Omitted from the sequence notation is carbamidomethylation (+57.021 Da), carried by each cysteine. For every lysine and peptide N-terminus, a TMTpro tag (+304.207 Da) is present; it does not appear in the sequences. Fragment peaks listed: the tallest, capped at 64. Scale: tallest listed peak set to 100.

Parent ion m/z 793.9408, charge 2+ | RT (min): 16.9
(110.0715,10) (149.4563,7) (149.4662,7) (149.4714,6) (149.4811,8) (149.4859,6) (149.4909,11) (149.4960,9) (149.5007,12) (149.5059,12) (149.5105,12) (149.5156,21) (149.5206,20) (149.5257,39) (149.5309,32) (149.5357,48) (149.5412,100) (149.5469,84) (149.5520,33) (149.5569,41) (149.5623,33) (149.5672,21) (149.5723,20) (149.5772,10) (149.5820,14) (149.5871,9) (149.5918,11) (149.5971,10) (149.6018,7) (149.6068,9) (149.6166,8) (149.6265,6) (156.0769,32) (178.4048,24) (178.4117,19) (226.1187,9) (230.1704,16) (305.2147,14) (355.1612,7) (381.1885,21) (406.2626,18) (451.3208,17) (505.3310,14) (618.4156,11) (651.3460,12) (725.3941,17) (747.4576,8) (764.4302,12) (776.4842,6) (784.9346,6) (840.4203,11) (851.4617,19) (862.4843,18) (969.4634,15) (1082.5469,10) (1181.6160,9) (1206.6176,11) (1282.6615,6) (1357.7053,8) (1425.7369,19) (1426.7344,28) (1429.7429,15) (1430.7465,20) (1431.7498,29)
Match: TVIEDCNK
Probability correct: 90%
Chemical formula: C55[13C]14H117N13[15N]4O22S
Bonds covered: 6 of 7
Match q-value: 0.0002
Organism: Homo sapiens
Precursor neutral mass: 1585.867 Da
Ion assignments: 451.3208 [y1], 725.3941 [y3], 840.4203 [y4], 969.4634 [y5], 1082.5469 [y6], 1181.6160 [y7], 406.2626 [b1], 505.3310 [b2], 618.4156 [b3], 747.4576 [b4], 862.4843 [b5], 784.9346 [prec-H2O^2], 305.2147 [tag ion]

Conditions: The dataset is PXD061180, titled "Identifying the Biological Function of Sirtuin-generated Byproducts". Sample species: Homo sapiens. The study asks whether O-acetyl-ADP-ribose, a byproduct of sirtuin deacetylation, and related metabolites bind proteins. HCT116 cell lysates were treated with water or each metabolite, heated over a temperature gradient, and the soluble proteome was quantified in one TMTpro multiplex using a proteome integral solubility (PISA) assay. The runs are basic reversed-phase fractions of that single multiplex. Conditions of this sample: strain: HCT116; material: cell lysate; extract: soluble fraction after 48-58 °C heat gradient; multiplexed treatments: water control, O-acetyl-ADP-ribose, ADP-ribose, nicotinamide, NAD, AMP (1 mM each). The protease used was trypsin. These are HCD spectra acquired on Orbitrap Fusion Lumos.